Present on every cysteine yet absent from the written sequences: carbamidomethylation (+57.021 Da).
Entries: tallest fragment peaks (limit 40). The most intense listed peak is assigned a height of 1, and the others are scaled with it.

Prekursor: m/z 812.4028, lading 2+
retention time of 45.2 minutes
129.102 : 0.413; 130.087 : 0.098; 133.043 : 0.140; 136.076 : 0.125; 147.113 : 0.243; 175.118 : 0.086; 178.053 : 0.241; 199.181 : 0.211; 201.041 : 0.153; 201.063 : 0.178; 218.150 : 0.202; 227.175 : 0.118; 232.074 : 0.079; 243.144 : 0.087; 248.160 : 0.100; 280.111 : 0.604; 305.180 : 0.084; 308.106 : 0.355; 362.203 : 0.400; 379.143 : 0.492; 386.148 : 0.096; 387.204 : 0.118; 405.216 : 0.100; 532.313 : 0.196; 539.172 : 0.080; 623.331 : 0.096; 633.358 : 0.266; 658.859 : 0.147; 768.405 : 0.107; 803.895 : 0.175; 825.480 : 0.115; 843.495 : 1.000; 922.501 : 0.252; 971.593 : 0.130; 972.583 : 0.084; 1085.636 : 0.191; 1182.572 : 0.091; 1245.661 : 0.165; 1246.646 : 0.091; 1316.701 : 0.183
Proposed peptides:
1) CFACNKPITGIGGTK: 99%
Formula: C69H114N20O21S2; Error: +0.1 ppm; Matched intensity: 72%; Backbone bonds with an ion: 11 of 14; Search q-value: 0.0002; Protein's organism: Tenebrio molitor; Stretches of unproven order: C1-F2, P7-I8, G10-I11
Explained peaks: 843.495 y9, 280.111 a2, 379.143 b3, 129.102 y1-H2O, 362.203 y4, 308.106 b2, 633.358 y7, 147.113 y1, 532.313 y6, 1085.636 y11, 1316.701 y13, 803.895 p-NH3++, 1245.661 y12, 658.859 y13++, 133.043 a1, 971.593 y10, 825.480 y9-H2O, 248.160 y2, 130.087 y1-NH3, 623.331 y12++, 243.144 internal-NK, 305.180 y3, 539.172 b4, 232.074 internal-AC

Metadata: The sample was sourced from Tenebrio molitor. Sample details: material: ovary; time: 1 days post-eclosion. Enzyme: trypsin. Spectra were acquired by HCD fragmentation; the instrument was Q Exactive HF.